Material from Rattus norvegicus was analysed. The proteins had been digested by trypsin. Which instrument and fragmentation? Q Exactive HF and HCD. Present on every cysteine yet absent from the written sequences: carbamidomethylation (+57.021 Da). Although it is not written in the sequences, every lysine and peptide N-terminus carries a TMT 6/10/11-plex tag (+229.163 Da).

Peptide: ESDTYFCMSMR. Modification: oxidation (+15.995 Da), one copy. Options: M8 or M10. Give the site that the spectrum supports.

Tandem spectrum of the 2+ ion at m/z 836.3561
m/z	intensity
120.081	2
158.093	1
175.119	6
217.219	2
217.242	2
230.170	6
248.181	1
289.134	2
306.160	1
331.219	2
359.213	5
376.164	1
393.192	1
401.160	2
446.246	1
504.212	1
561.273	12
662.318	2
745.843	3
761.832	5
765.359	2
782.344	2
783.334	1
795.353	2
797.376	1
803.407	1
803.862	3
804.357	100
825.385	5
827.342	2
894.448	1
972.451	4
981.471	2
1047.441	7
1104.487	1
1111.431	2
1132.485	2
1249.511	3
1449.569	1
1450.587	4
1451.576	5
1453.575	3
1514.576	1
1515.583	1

A fit to y2 at 306.160 and y3 at 393.192 is obtained with M8 and not with M10. The position is M8, as in ESDTYFCM[Oxidation]SMR.

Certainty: 99%
Fragment annotation:
  804.36 precursor-CH4SO²⁺
  561.27 b3
  1047.44 y8-CH4SO
  175.12 y1
  230.17 intact tag
  359.21 b1
  825.39 b5
  972.45 b6
  120.08 imm. F
  1132.49 b7
  1111.43 y8
  331.22 a1
  662.32 b4
  289.13 y2-NH3
  446.25 b2
  158.09 y1-NH3
  393.19 y3
  1104.49 a7
  376.16 y3-NH3
  783.33 y6-CH4SO
  306.16 y2